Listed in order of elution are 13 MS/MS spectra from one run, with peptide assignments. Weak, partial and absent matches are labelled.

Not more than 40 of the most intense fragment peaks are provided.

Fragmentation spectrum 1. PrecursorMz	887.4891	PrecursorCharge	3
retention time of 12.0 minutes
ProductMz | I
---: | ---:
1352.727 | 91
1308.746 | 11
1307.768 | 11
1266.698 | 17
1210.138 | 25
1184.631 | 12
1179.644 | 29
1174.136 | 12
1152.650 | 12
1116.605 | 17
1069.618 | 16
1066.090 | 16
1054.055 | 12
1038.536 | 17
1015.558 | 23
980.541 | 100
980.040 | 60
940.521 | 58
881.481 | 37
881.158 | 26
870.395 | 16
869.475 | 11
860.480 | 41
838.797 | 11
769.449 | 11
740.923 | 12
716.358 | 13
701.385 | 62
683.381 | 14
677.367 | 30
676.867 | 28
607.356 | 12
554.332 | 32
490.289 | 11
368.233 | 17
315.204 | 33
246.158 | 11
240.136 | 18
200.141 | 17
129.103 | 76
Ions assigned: 315.204 (y3), 554.332 (y6), 769.449 (y8), 1069.618 (y11), 1184.631 (y12), 1352.727 (y14), 676.867 (y14++), 740.923 (y15++), 860.480 (y18++), 980.040 (y21++), 1015.558 (y22++), 1066.090 (y23++), 1116.605 (y24++), 701.385 (b7), 869.475 (b9), 940.521 (b10), 1179.644 (b13), 129.103 (y1-H2O), 200.141 (y2-H2O), 368.233 (y4-H2O), 980.541 (y10-H2O), 683.381 (b7-H2O), 881.158 (parent-H2O+++), 881.481 (parent-NH3+++), 240.136 (APA internal), 677.367 (y14++ isotope)
Rank 1: KLDATTAPAAPAAKPADAQTSKPAAPAK via the M+1 peak
Posterior probability: 0.90
Not ruled out: -
Bond coverage: 13 of 27
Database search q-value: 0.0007
Neutral mass: 2659.445 Da (M+1 peak)
Order taken from the database: K1-A4, P8-A9, P11-A13, P15-A16, A18-T20, S21-K22, P23-A25, P26-K28

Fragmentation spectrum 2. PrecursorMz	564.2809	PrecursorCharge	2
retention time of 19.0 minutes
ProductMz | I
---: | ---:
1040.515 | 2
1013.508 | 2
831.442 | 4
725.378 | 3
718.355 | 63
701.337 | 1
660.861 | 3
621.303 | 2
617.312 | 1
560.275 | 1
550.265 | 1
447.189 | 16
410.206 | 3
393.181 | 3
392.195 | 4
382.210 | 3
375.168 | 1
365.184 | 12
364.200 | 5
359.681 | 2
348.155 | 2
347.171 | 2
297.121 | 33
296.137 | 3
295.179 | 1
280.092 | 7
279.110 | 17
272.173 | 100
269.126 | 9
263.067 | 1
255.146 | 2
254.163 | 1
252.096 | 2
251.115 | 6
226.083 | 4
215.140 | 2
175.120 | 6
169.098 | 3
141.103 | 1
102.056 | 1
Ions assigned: 175.120 (y1), 272.173 (y2), 550.265 (y4), 621.303 (y5), 718.355 (y6), 359.681 (y6++), 831.442 (y7), 226.083 (b2), 297.121 (b3), 410.206 (b4), 254.163 (y2-H2O), 255.146 (y2-NH3), 1013.508 (y9-NH3), 279.110 (b3-H2O), 280.092 (b3-NH3), 392.195 (b4-H2O), 393.181 (b4-NH3), 269.126 (a3), 382.210 (a4), 141.103 (PA-CO internal), 169.098 (PA internal), 447.189 (PAYD internal)
Rank 1: N[-17.0265]QAIPAYDPR
Posterior probability: 0.50
Not ruled out: NQ[-17.0265]AIPAYDPR [0.20]
Neutral mass: 1126.547 Da

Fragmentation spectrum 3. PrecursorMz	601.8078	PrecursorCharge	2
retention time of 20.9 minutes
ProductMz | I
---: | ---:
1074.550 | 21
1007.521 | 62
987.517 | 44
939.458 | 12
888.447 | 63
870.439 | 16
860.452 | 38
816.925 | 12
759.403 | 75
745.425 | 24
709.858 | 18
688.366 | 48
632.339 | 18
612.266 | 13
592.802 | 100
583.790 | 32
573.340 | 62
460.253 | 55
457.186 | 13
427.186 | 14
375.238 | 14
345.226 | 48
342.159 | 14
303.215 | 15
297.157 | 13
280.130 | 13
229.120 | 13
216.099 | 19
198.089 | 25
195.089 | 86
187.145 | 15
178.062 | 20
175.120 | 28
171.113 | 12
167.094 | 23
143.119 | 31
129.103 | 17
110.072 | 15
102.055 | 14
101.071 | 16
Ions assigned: 175.120 (y1), 375.238 (y3), 632.339 (y6), 745.425 (y7), 860.452 (y8), 1007.521 (y9), 195.089 (b2), 342.159 (b3), 457.186 (b4), 167.094 (a2), 110.072 (H immonium)
Rank 1: GHFDLAADTVR via the M+1 peak
Posterior probability: 0.99
Not ruled out: -
Bond coverage: 6 of 10
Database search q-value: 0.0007
Neutral mass: 1201.601 Da (M+1 peak)
Order taken from the database: G1-H2, A6-D8, T9-V10

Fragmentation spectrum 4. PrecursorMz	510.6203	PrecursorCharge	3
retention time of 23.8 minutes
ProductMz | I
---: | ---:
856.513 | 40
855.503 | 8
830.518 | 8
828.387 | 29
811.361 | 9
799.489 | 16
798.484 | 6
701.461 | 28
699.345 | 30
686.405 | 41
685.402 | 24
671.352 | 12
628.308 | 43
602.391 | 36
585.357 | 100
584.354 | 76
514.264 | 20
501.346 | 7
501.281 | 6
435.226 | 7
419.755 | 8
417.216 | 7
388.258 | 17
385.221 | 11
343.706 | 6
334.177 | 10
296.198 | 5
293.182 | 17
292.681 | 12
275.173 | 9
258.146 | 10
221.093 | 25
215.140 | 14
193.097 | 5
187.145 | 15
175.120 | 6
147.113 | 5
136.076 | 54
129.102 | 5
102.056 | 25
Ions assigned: 147.113 (y1), 275.173 (y2), 388.258 (y3), 501.346 (y4), 602.391 (y5), 701.461 (y6), 385.221 (b3), 514.264 (b4), 628.308 (b5), 699.345 (b6), 828.387 (b7), 129.102 (y1-H2O), 258.146 (y2-NH3), 585.357 (y5-NH3), 293.182 (y5-NH3++), 811.361 (b7-NH3), 671.352 (a6), 187.145 (TL-CO internal), 215.140 (TL internal), 102.056 (E immonium)
Rank 1: RLDENAEVTLLQK via the M+1 peak
Posterior probability: 0.99
Not ruled out: -
Bond coverage: 10 of 12
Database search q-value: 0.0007
Neutral mass: 1528.839 Da (M+1 peak)
Order taken from the database: R1-D3

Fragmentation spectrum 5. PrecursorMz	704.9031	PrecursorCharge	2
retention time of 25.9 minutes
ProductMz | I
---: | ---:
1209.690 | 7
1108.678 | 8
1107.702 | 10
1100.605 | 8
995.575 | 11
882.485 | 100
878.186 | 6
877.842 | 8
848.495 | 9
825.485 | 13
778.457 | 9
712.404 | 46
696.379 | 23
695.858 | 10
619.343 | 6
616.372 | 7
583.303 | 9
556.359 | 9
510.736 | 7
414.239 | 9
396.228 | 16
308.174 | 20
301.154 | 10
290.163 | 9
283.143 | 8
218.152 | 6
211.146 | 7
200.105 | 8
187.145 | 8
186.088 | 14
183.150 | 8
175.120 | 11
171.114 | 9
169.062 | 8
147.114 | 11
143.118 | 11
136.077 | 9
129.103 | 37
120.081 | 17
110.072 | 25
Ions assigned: 147.114 (y1), 218.152 (y2), 712.404 (y7), 825.485 (y8), 619.343 (y11++), 171.114 (b2), 308.174 (b3), 583.303 (b5), 129.103 (y1-H2O), 290.163 (b3-H2O), 143.118 (a2), 283.143 (ATQ-H2O internal), 301.154 (ATQ internal), 110.072 (H immonium), 120.081 (F immonium)
Rank 1: GLHFQLPPATQAK via the M+1 peak
Posterior probability: 0.90
Not ruled out: -
Bond coverage: 6 of 12
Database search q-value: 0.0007
Neutral mass: 1407.792 Da (M+1 peak)
Order taken from the database: G1-L2, F4-Q5, P7-Q11

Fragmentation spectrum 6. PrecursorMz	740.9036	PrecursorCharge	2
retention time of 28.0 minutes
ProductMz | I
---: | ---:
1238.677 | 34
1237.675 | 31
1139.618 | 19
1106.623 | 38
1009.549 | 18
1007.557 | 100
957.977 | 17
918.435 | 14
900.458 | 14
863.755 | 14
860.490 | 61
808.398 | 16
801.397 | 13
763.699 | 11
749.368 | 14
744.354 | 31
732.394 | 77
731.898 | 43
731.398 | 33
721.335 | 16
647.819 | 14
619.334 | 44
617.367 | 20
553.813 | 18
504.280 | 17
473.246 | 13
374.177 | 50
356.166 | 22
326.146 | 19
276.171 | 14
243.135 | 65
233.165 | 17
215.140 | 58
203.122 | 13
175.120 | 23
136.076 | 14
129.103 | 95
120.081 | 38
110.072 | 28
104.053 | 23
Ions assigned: 175.120 (y1), 276.171 (y2), 617.367 (y5), 732.394 (y6), 860.490 (y7), 1007.557 (y8), 504.280 (y8++), 1106.623 (y9), 553.813 (y9++), 1237.675 (y10), 619.334 (y10++), 243.135 (b2), 374.177 (b3), 473.246 (b4), 356.166 (b3-H2O), 215.140 (a2), 731.398 (parent-H2O++), 731.898 (parent-NH3++), 104.053 (M immonium), 120.081 (F immonium), 1238.677 (y10 isotope)
Rank 1: EIMVFKDEIVTR via the M+1 peak
Posterior probability: 0.99
Not ruled out: -
Bond coverage: 8 of 11
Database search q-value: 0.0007
Neutral mass: 1479.793 Da (M+1 peak)
Order taken from the database: E1-I2, E8-V10

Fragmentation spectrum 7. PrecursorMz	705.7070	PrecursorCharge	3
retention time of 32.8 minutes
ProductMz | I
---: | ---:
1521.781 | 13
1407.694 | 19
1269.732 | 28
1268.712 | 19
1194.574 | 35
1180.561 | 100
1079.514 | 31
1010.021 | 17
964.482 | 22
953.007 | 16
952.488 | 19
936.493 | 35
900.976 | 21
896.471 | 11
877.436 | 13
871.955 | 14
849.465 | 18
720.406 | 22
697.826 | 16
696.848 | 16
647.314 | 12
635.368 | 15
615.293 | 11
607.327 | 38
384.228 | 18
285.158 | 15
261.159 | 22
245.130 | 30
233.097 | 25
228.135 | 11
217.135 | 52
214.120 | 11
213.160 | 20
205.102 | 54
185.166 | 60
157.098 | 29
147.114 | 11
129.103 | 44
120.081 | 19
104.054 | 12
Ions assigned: 147.114 (y1), 261.159 (y2), 1268.712 (y11), 871.955 (y16++), 245.130 (b2), 615.293 (b7), 129.103 (y1-H2O), 217.135 (a2), 104.054 (M immonium), 120.081 (F immonium)
Rank 1: PFAGGGQMTPAEKLQDLINK
Posterior probability: 0.90
Not ruled out: -
Bond coverage: 6 of 19
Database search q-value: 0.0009
Neutral mass: 2114.099 Da
Order taken from the database: P1-F2, A3-G4, G5-Q7, M8-T9, P10-I18

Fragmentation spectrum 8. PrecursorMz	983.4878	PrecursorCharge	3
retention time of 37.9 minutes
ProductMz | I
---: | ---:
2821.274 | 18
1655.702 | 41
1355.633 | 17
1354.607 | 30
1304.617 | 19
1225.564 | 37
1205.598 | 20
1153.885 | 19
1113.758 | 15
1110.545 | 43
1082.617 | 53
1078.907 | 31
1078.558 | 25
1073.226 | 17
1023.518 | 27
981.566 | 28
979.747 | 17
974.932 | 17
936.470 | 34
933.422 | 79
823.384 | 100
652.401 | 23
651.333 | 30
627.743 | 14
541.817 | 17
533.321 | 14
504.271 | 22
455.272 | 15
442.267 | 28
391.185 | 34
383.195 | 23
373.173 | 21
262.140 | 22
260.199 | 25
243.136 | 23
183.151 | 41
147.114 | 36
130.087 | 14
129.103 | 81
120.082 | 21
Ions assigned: 147.114 (y1), 262.140 (y2), 391.185 (y3), 504.271 (y4), 651.333 (y5), 823.384 (y7), 936.470 (y8), 1023.518 (y9), 1110.545 (y10), 1225.564 (y11), 1354.607 (y12), 1655.702 (y15), 933.422 (y17++), 442.267 (b4), 652.401 (b6), 981.566 (b9), 1082.617 (b10), 541.817 (b10++), 129.103 (y1-H2O), 130.087 (y1-NH3), 373.173 (y3-H2O), 974.932 (y18-H2O++), 243.136 (LE internal), 383.195 (PIGD internal), 120.082 (F immonium)
Rank 1: IAKEPISLETPIGDEEDSSLGDFIEDK via the M+1 peak
Posterior probability: 0.99
Not ruled out: -
Bond coverage: 16 of 26
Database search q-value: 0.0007
Neutral mass: 2947.442 Da (M+1 peak)
Order taken from the database: I1-E4, P5-I6, S7-E9, P11-I12, G13-E15, G21-D22

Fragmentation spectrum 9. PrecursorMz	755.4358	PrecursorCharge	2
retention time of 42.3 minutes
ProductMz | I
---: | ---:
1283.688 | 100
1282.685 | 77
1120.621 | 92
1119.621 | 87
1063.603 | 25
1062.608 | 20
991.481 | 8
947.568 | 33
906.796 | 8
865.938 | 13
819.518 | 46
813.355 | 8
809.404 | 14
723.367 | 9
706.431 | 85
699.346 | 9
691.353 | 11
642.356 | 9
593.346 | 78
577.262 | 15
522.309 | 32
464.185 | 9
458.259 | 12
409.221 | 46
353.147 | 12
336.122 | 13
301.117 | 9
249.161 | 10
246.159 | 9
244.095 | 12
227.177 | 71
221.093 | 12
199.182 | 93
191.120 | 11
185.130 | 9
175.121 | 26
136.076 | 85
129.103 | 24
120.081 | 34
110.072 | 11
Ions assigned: 175.121 (y1), 246.159 (y2), 409.221 (y3), 522.309 (y4), 593.346 (y5), 706.431 (y6), 819.518 (y7), 947.568 (y8), 1062.608 (y9), 1119.621 (y10), 1282.685 (y11), 227.177 (b2), 199.182 (a2), 185.130 (LA internal), 221.093 (YG internal), 244.095 (DQ internal), 301.117 (GDQ internal), 336.122 (YGD internal), 464.185 (YGDQ internal), 136.076 (Y immonium), 1063.603 (y9 isotope), 1120.621 (y10 isotope), 1283.688 (y11 isotope)
Rank 1: LLYGDQLLAIYAR via the M+1 peak
Posterior probability: 0.99
Not ruled out: -
Bond coverage: 11 of 12
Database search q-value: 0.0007
Neutral mass: 1508.857 Da (M+1 peak)
Order taken from the database: none

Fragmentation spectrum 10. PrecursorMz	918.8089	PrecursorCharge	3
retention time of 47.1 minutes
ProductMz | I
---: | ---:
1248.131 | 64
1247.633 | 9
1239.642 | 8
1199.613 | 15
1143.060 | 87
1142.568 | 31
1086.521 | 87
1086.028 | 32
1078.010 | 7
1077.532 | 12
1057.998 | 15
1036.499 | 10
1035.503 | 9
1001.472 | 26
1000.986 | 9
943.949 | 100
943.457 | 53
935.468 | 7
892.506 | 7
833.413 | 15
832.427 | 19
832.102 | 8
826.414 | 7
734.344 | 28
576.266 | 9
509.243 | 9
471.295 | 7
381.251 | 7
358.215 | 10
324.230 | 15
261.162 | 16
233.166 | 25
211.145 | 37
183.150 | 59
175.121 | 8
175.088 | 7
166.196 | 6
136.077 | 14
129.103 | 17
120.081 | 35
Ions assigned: 175.121 (y1), 576.266 (y5), 734.344 (y7), 833.413 (y8), 1035.503 (y9), 943.457 (y16++), 1000.986 (y17++), 1086.028 (y19++), 1142.568 (y20++), 1247.633 (y22++), 261.162 (b2), 358.215 (b3), 471.295 (b4), 509.243 (y9-H2O++), 233.166 (a2), 324.230 (LPI internal), 381.251 (PILG internal), 120.081 (F immonium), 136.077 (Y immonium), 1036.499 (y9 isotope)
Rank 1: FLPILGIDPARFDYTW[+15.9949]VSASEGQR
Posterior probability: 0.40
Not ruled out: -
Neutral mass: 2753.405 Da

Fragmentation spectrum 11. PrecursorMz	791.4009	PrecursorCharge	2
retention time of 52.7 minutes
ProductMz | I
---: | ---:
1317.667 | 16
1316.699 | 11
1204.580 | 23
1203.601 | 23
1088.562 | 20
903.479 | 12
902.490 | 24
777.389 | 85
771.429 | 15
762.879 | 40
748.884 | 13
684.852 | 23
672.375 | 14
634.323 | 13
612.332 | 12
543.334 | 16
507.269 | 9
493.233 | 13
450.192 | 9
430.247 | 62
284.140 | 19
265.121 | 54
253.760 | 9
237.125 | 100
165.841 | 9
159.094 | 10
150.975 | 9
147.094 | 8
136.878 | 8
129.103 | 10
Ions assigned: 430.247 (y3), 543.334 (y4), 672.375 (y5), 902.490 (y7), 1088.562 (y8), 1203.601 (y9), 1316.699 (y10), 265.121 (b2), 493.233 (b4), 129.103 (y1-H2O), 237.125 (a2), 284.140 (PW internal), 159.094 (W immonium)
Rank 1: TYLDWMVELPWK via the M+1 peak
Posterior probability: 0.99
Not ruled out: -
Bond coverage: 7 of 11
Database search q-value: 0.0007
Neutral mass: 1580.787 Da (M+1 peak)
Order taken from the database: T1-Y2, M6-V7, P10-K12

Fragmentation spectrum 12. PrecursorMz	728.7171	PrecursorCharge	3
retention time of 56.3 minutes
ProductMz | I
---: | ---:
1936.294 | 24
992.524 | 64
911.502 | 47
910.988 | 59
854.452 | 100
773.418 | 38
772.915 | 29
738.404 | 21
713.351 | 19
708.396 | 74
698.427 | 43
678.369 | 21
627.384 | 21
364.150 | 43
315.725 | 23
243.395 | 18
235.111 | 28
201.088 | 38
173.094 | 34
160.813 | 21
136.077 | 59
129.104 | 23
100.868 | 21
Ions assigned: 627.384 (y5), 698.427 (y6), 708.396 (y13++), 772.915 (y14++), 854.452 (y15++), 910.988 (y16++), 992.524 (y17++), 201.088 (b2), 364.150 (b3), 173.094 (a2), 136.077 (Y immonium), 773.418 (y14++ isotope)
Rank 1: AEYIYEPSVEGLLAELLPR and a sodium ion in place of a proton (+21.982 Da), position not fixed by the fragments
Posterior probability: 0.40
Not ruled out: -
Neutral mass: 2183.129 Da

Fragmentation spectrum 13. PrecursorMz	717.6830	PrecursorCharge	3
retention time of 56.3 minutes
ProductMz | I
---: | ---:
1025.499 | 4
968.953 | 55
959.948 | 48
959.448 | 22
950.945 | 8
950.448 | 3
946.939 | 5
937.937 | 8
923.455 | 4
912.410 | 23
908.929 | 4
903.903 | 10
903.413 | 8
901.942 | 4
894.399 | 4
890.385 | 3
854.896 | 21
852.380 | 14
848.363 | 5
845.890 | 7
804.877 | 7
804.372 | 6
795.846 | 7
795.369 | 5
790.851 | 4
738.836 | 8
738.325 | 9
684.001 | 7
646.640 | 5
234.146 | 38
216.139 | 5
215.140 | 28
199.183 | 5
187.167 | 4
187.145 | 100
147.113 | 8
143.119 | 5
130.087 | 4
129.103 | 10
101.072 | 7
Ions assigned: 147.113 (y1), 234.146 (y2), 804.372 (y13++), 854.896 (y14++), 912.410 (y15++), 968.953 (y16++), 1025.499 (y17++), 684.001 (y17+++), 215.140 (b2), 129.103 (y1-H2O), 130.087 (y1-NH3), 216.139 (y2-H2O), 795.369 (y13-H2O++), 845.890 (y14-H2O++), 903.903 (y15-NH3++), 959.948 (y16-H2O++), 187.145 (a2), 101.072 (Q immonium), 804.877 (y13++ isotope)
Rank 1: TLLDTGFQLLQYLEEDSK, carrying a calcium ion in place of two protons (+37.947 Da) at an undetermined site
Posterior probability: 0.40
Not ruled out: -
Neutral mass: 2150.027 Da

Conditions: The sample: material: cells; genotype: wild type; treatment: electron donor: methanol; dose: 20 mM; medium: sulfate basal medium with cobalt and vitamin B12; time: mid-exponential phase. Cleavage enzyme: trypsin. Precursors were fragmented using HCD; instrument: Orbitrap Exploris 480.